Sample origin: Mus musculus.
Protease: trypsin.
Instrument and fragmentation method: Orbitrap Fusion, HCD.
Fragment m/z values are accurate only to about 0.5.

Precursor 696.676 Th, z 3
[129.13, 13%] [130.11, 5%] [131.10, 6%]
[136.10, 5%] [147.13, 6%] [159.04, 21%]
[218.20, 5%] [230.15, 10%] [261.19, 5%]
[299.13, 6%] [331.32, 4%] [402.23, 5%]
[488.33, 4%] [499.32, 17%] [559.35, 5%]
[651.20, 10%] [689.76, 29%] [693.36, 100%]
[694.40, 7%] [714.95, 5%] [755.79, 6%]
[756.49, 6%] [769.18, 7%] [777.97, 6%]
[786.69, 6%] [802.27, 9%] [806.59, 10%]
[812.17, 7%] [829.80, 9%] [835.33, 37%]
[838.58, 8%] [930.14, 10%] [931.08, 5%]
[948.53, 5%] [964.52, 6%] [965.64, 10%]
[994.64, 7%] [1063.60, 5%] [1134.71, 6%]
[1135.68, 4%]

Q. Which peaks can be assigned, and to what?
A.
- 129.13: y1-18
- 136.10: imm. Y
- 147.13: y1
- 159.04: b2
- 230.15: b3
- 261.19: y2
- 299.13: b4-18
- 402.23: b5-18
- 488.33: y4
- 499.32: b6-18
- 559.35: y5
- 756.49: b16-18(2+)
- 786.69: y15(2+)
- 835.33: y7 or y16(2+)
- 930.14: y18(2+)
- 948.53: y8
- 965.64: y19(2+)
- 1063.60: y9
- 1134.71: y10
- 1135.68: y10 isotope

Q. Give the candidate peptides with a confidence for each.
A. TGASCPSGGHVADIYLANINK
Assignment confidence: very high

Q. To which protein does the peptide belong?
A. SLIT-ROBO Rho GTPase-activating protein 2 (Srgap2, Q91Z67), residues 816 to 836.